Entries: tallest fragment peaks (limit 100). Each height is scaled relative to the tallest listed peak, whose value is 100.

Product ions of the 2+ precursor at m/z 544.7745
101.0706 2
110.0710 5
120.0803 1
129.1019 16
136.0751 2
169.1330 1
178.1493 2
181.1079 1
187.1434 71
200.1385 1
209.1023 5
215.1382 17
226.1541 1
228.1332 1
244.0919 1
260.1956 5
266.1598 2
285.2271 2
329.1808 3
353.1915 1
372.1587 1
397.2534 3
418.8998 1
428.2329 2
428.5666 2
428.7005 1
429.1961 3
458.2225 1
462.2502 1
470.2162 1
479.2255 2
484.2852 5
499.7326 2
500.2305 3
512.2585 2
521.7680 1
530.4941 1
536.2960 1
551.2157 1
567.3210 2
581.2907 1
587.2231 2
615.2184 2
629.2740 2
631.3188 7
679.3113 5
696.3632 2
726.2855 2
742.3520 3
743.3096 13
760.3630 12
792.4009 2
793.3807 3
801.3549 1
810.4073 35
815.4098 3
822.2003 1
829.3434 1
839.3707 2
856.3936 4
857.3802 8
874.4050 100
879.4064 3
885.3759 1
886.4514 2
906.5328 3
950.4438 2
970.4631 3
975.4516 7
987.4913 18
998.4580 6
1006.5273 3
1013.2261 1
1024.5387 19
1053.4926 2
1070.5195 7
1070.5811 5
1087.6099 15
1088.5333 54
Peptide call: TLNEM(ox)SHKL, 0.99
Modifications: oxidation on M5
Intensity explained: 69%
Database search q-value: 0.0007
Protein: Magnesium transporter NIPA2 (NIPA2, Q8N8Q9)
Residues the ladder does not order: none
Assigned peaks:
874.41 → y7
187.14 → a2
1088.53 → precursor
810.41 → y7-CH4SO
987.49 → y8
215.14 → b2
760.36 → y6
857.38 → y7-NH3
631.32 → y5
260.20 → y2
484.29 → y4
110.07 → immonium H
856.39 → y7-H2O
397.25 → y3
970.46 → y8-NH3
742.35 → y6-H2O
329.18 → b3
429.20 → y7-NH3^2
479.23 → b8^2
567.32 → y5-CH4SO
266.16 → int HK
696.36 → y6-CH4SO
244.09 → int NE
801.35 → a7
228.13 → int LN
353.19 → int SHK
428.70 → y7-H2O^2
829.34 → b7
200.14 → int LN-CO
470.22 → b8-H2O^2
458.22 → b4

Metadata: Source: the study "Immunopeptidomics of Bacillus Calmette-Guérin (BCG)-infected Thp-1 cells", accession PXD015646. PMA-differentiated THP-1 cells infected with BCG-GFP; lysis, immunoprecipitation with W6/32 (HLA class I), acid elution, RP-HPLC cleanup into two pooled fractions (odd/even); nanoLC-MS/MS on Orbitrap Fusion Lumos, HCD, searched with no enzyme specificity. Sample details: organism: Homo sapiens infected with Mycobacterium bovis BCG; strain: THP-1; material: macrophage-like cells (PMA-differentiated); treatment: infection with BCG-GFP; extract: HLA class I-bound peptides (W6/32 immunoprecipitation); fraction: pooled even HPLC fractions. A protease was not used on the sample before the peptides were measured. MS/MS acquired on Orbitrap Fusion Lumos.